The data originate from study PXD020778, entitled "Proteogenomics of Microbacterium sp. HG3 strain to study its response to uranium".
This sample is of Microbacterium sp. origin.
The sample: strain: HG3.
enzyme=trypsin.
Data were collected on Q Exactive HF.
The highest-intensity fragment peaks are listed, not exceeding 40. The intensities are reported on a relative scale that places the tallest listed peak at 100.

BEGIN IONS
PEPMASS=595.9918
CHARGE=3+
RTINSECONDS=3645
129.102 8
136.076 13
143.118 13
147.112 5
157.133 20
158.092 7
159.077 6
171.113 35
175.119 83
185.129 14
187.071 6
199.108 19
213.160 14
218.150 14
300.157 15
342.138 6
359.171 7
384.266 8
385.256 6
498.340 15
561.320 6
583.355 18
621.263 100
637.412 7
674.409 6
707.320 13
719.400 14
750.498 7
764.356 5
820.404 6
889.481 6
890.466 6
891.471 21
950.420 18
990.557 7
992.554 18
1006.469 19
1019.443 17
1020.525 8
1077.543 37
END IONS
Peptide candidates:
1) SDRFDPATEIRLPLR (prob. 90%)
PTMs: none; Precursor mass error: +0.1 ppm; Backbone bonds with an ion: 6 of 14; Neutral mass: 1784.954 Da; Residues the ladder does not order: S1-R3, F4-D5, P6-E9, I10-R11, P13-L14
Ion assignments:
621.263  b5
175.119  y1
583.355  y10(2+)
1019.443  b9
498.340  y4
384.266  y6(2+)
158.092  y1-NH3
750.498  y6-NH3
637.412  y5-NH3
359.171  b3
342.138  b3-NH3
385.256  y3